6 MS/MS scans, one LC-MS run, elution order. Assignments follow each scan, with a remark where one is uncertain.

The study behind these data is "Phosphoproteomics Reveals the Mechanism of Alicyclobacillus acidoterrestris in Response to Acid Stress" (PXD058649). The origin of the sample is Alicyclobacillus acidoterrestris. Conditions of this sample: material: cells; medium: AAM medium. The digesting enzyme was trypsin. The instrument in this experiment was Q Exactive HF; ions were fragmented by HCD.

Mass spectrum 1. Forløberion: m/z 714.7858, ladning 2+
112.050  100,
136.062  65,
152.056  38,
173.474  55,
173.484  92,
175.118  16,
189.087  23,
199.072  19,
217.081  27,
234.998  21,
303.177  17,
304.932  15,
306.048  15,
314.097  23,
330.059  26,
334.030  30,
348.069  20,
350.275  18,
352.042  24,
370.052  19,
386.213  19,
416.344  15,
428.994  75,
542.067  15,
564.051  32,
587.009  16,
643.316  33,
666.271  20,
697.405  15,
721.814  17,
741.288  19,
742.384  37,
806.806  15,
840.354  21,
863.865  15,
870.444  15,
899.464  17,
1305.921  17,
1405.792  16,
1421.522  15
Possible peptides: {"DTDEQVEQT[Phospho]QR": 0.99}
Bonds covered: 5 of 10
Labelled peaks: y1 at 175.118; a2 at 189.087; b2-H2O at 199.072; b2 at 217.081; y2 at 303.177; b3-H2O at 314.097; y3-H3PO4 at 386.213; y5-H3PO4 at 643.316; y5 at 741.288; y6-H3PO4 at 742.384; y6 at 840.354; y7-H3PO4 at 870.444

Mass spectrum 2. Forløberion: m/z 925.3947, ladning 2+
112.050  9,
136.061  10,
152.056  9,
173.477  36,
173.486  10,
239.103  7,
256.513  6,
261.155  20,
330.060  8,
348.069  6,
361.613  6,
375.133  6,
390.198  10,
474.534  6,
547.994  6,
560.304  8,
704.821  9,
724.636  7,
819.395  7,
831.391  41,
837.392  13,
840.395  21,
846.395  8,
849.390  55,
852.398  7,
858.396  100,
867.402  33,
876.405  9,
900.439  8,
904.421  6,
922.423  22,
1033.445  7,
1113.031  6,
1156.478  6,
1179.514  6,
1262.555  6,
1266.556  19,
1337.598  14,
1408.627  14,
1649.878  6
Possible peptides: no peptide assigned

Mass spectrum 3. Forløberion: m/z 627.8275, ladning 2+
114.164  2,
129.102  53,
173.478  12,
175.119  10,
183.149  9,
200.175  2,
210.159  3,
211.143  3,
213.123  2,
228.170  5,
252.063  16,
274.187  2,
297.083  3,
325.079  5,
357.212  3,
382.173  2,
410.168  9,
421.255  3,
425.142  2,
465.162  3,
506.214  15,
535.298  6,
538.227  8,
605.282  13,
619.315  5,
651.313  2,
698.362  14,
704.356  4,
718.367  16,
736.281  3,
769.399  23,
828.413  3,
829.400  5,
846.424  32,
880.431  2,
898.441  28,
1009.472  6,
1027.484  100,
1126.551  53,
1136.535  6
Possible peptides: {"KVEEAYNFVR": 0.99}
Bonds covered: 9 of 9
Labelled peaks: y1 at 175.119; a2 at 200.175; b2-H2O at 210.159; b2-NH3 at 211.143; b2 at 228.170; y2 at 274.187; b3 at 357.212; y3 at 421.255; y4 at 535.298; parent-NH3(2+) at 619.315; y5 at 698.362; y6 at 769.399; y7-H2O at 880.431; y7 at 898.441; y8-H2O at 1009.472; y8 at 1027.484; y9 at 1126.551

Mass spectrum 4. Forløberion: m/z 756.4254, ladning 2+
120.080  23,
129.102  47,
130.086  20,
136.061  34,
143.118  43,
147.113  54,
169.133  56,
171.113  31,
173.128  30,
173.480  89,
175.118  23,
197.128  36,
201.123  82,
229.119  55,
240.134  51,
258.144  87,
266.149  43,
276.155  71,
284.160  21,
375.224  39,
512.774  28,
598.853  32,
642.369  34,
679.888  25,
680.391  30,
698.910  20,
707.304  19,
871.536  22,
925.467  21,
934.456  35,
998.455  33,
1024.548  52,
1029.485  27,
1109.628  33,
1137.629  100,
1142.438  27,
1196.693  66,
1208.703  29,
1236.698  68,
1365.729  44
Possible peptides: {"DLSPLDRQVLVEK": 0.99}
Bonds covered: 9 of 12
Labelled peaks: y1-H2O at 129.102; y1-NH3 at 130.086; y1 at 147.113; a2 at 201.123; b2 at 229.119; y2-H2O at 258.144; y2 at 276.155; y3 at 375.224; b9(2+) at 512.774; y10(2+) at 598.853; y11(2+) at 642.369; y12(2+) at 698.910; y7 at 871.536; b8 at 925.467; b9 at 1024.548; a10 at 1109.628; b10 at 1137.629; y10 at 1196.693; a11 at 1208.703; b11 at 1236.698; b12 at 1365.729

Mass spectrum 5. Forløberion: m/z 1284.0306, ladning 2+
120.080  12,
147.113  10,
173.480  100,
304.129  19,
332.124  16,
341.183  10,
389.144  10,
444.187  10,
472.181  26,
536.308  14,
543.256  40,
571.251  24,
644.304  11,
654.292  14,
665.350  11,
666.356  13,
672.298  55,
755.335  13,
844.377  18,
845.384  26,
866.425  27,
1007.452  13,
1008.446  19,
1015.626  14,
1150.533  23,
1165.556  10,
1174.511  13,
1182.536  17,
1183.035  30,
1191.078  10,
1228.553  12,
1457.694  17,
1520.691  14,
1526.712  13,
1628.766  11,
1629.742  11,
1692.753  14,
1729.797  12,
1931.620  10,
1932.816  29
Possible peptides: unknown

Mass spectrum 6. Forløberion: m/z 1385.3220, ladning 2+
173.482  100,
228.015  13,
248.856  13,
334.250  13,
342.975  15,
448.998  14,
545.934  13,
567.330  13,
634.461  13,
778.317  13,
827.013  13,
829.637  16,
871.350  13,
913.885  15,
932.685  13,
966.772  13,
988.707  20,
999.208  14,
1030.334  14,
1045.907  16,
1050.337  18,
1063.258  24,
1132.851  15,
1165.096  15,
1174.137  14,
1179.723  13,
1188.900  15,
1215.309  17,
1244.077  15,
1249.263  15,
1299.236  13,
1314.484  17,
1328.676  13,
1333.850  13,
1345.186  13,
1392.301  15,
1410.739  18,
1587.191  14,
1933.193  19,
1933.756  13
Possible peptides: no confident match